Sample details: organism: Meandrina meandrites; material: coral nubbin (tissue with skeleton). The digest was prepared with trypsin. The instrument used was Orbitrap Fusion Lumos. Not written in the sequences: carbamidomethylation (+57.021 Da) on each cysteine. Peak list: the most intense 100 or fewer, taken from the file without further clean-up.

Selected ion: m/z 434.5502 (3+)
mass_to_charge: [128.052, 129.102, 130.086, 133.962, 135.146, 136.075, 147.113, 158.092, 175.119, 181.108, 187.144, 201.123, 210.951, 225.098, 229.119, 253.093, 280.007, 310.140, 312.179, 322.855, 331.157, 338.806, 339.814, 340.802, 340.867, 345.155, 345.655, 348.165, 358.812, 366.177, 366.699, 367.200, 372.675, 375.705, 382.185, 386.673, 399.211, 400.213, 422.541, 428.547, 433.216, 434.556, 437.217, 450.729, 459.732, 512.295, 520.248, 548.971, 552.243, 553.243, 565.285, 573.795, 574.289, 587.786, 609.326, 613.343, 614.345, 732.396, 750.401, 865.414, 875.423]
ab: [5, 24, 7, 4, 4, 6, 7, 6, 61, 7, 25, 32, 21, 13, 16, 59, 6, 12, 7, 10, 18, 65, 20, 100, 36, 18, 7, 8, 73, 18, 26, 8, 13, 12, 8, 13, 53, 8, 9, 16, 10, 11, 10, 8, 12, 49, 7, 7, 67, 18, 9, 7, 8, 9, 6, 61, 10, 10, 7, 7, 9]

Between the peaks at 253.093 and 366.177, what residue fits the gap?
The interval measures 113.084 and matches leucine or isoleucine (L/I), residue mass 113.084.

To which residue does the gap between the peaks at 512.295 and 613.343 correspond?
For a gap of 101.048, the match is threonine (T), with residue mass 101.048.

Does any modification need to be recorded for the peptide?
No, none.

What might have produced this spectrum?
- HDIADHTISHR [99%]

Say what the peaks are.
y1-NH3 at 158.092 | y1 at 175.119 | int. IS at 201.123 | a2 at 225.098 | int. DI at 229.119 | b2 at 253.093 | y2 at 312.179 | b6 2+ at 345.155 | b6 2+ 13C at 345.655 | b3-H2O at 348.165 | b3 at 366.177 | y6-H2O 2+ at 366.699 | y6-H2O 2+ 13C at 367.200 | y6 2+ at 375.705 | y3-NH3 at 382.185 | b7-H2O 2+ at 386.673 | y3 at 399.211 | y3 13C at 400.213 | precursor-H2O 3+ at 428.547 | b4 at 437.217 | y8-H2O 2+ at 459.732 | y4 at 512.295 | b5 at 552.243 | b5 13C at 553.243 | y5 at 613.343 | y5 13C at 614.345 | y6-H2O at 732.396 | y6 at 750.401

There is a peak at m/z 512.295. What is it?
The peak at m/z 512.295 belongs to y4, i.e. the last 4 residues (ISHR), charge 1+.

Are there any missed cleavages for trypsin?
No site was missed.

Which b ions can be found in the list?
b2, b3, b4, b5 and b6.

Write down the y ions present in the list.
y1, y2, y3, y4, y5 and y6.